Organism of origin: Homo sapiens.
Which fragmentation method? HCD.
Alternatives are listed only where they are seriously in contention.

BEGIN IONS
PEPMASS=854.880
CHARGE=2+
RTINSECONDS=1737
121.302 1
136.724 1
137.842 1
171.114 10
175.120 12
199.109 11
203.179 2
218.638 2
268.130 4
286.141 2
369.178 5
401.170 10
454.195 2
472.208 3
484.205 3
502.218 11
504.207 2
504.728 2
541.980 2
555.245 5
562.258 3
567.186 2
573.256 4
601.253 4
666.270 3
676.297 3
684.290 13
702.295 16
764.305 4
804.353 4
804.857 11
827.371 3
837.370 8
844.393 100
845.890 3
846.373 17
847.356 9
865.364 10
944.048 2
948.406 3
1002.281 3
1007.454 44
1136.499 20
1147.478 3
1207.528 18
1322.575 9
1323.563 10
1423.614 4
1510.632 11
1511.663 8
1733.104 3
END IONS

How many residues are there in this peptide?
A total of 17 residues.

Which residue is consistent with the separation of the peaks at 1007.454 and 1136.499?
With a residue mass of 129.043, glutamate (E) matches the gap of 129.045.

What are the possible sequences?
TPSTDAEYPANGSGADR (very high)

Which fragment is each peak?
a2+: 171.114
y1+: 175.120
b2+: 199.109
b3-H2O+: 268.130
b3+: 286.141
b4-H2O+: 369.178
y4-NH3+: 401.170
PSTDA internal: 472.208
b5-H2O+: 484.205
b5+: 502.218
b6-H2O+: 555.245
y6+: 562.258
b6+: 573.256
PSTDAE internal: 601.253
y7+: 676.297
b7-H2O+: 684.290
b7+: 702.295
y16++: 804.353
y9-NH3+: 827.371
a8+: 837.370
y9+: 844.393
precursor-NH3++: 846.373
b8-H2O+: 847.356
b8+: 865.364
y10+: 1007.454
y11+: 1136.499
b11+: 1147.478
y12+: 1207.528
y13+: 1322.575
y14+: 1423.614
y15+: 1510.632

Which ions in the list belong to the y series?
y1, y6, y7, y9, y10, y11, y12, y13, y14, y15 and y16.

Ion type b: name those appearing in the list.
b2, b3, b5, b6, b7, b8 and b11.